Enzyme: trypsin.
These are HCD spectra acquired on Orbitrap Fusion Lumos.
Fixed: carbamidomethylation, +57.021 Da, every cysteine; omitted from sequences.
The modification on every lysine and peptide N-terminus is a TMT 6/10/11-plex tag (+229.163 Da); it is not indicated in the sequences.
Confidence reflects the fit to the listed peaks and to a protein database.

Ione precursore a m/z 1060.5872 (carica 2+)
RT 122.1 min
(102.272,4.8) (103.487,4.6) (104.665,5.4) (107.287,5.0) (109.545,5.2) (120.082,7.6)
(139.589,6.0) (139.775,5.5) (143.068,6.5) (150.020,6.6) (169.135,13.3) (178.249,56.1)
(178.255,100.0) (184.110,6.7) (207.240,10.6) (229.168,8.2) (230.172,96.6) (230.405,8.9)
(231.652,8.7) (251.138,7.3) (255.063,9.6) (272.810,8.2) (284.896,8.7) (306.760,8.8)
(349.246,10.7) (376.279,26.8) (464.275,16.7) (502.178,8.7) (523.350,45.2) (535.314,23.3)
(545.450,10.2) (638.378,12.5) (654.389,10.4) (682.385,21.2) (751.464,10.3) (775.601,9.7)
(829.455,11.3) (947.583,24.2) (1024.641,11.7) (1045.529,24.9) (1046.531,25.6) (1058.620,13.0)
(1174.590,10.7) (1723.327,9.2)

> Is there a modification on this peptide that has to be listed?
No.

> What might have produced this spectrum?
FSAFFTDQPVIDFK, high, 99%

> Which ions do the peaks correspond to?
120.082	imm. F
230.172	tag ion
349.246	a1
376.279	y1
464.275	b2
523.350	y2
535.314	b3
638.378	y3
654.389	a4
682.385	b4
751.464	y4
829.455	b5
947.583	y6
1045.529	b7
1046.531	b7 13C
1058.620	y7-NH3

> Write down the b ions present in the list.
b2, b3, b4, b5 and b7.

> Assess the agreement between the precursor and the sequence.
That is an error of +9.6 ppm, since the calculated m/z is 1060.5771.